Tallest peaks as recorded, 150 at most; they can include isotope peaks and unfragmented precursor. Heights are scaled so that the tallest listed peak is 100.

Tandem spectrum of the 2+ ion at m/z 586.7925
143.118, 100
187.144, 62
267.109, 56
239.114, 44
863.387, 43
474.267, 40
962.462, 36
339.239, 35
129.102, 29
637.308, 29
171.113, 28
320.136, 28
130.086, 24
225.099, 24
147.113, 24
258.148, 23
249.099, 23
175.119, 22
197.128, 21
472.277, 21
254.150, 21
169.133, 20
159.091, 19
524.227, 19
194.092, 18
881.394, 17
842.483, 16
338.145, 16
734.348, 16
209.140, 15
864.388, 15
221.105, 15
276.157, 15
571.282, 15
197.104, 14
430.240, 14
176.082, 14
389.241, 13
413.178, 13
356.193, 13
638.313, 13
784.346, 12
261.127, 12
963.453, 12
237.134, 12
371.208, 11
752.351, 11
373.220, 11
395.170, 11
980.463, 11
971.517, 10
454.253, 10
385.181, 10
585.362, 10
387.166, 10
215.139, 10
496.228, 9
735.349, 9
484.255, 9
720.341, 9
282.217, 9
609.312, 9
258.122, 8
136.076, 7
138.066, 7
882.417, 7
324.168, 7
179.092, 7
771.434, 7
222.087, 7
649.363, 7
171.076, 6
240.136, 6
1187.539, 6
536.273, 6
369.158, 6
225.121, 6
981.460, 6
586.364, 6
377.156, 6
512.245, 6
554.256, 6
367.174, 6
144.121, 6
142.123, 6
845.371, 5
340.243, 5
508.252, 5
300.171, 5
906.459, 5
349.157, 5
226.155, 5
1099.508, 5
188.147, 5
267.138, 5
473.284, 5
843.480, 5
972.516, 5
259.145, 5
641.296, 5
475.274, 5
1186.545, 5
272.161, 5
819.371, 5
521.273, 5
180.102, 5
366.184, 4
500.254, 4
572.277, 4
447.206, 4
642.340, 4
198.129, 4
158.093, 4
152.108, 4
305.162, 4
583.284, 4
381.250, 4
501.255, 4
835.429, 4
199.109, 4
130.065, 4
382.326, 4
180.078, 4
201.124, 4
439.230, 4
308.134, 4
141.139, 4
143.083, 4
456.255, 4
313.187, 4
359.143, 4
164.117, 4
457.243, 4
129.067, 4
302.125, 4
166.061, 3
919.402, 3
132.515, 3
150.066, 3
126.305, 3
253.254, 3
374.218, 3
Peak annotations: 147.113 = y1 | 276.157 = y2 | 389.241 = y3 | 536.273 = y4 | 649.363 = y5 | 835.429 = y6 | 267.109 = b2 | 338.145 = b3 | 524.227 = b4 | 637.308 = b5 | 784.346 = b6 | 129.102 = y1-H2O | 130.086 = y1-NH3 | 258.148 = y2-H2O | 472.277 = y4-CH4SO | 585.362 = y5-CH4SO | 842.483 = y7-CH4SO | 971.517 = y8-CH4SO | 249.099 = b2-H2O | 320.136 = b3-H2O | 239.114 = a2 | 496.228 = a4 | 609.312 = a5 | 369.158 = internal-EAW-H2O | 371.208 = internal-AWL | 387.166 = internal-EAW | 447.206 = internal-WLM[+15.9949] | 500.254 = internal-EAWL | 159.091 = immonium W | 473.284 = y4-CH4SO iso1 | 586.364 = y5-CH4SO iso1 | 638.313 = b5 iso1 | 843.480 = y7-CH4SO iso1 | 972.516 = y8-CH4SO iso1
Shortlist:
- HEAWLM[+15.9949]LEK (firm)
Formula: C53H81N13O15S | Precursor error: +0.7 ppm | Share of listed intensity explained: 33% | Bonds covered: 7 of 8 | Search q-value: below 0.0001 | From protein: 30S ribosomal protein S1 (rpsA, B4ET27) | Protein positions: 92-100

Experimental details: The study's record names Candida albicans and Proteus mirabilis HI4320. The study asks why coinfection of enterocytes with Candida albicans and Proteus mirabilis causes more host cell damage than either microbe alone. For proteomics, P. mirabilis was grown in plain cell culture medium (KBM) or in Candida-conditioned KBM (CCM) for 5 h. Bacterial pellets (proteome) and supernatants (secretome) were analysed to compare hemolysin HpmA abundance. The sample: strain: HI4320; medium: KBM cell culture medium; treatment: none (unconditioned medium); time: 5 h. Proteolysis was carried out with trypsin. Acquisition instrument: Q Exactive HF.